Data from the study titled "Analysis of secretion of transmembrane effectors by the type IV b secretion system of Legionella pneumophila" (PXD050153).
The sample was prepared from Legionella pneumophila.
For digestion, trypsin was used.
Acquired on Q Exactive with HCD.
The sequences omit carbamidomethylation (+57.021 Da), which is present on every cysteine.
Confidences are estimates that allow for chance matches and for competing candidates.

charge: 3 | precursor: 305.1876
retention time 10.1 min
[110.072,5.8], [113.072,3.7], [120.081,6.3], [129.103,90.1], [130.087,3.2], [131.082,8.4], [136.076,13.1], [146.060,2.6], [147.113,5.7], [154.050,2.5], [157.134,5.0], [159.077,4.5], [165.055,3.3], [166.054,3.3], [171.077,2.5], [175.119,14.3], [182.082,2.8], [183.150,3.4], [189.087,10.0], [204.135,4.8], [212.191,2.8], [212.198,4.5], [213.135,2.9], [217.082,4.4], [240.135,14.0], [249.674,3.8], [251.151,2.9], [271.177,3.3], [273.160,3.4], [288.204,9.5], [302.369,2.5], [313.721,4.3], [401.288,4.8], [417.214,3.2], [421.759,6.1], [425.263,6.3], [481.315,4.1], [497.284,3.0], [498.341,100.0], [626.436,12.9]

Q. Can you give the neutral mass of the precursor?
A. Taking the proton mass 1.00728 off the m/z and then multiplying by 3 gives 912.541 Da.

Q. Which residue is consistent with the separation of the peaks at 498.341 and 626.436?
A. The residue matching the gap of 128.095 is lysine (K), residue mass 128.095.

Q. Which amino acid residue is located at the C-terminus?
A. Arginine [R].

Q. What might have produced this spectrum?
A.
* ASEKPILR [very high]

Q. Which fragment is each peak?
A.
| m/z | ion |
|---|---|
| 131.08 | a2+ |
| 159.08 | b2+ |
| 175.12 | y1+ |
| 189.09 | int. SE-CO |
| 217.08 | int. SE |
| 249.67 | y4++ |
| 271.18 | y2-NH3+ |
| 288.20 | y2+ |
| 313.72 | y5++ |
| 401.29 | y3+ |
| 421.76 | y7++ |
| 481.32 | y4-NH3+ |
| 498.34 | y4+ |
| 626.44 | y5+ |

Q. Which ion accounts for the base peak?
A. The peak at m/z 498.341 belongs to y4+, i.e. the last 4 residues (PILR), charge 1+.

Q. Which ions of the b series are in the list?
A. b2.

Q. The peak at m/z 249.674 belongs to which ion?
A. The peak at m/z 249.674 is the ion y4++, which here means the last 4 residues (PILR), charge 2+.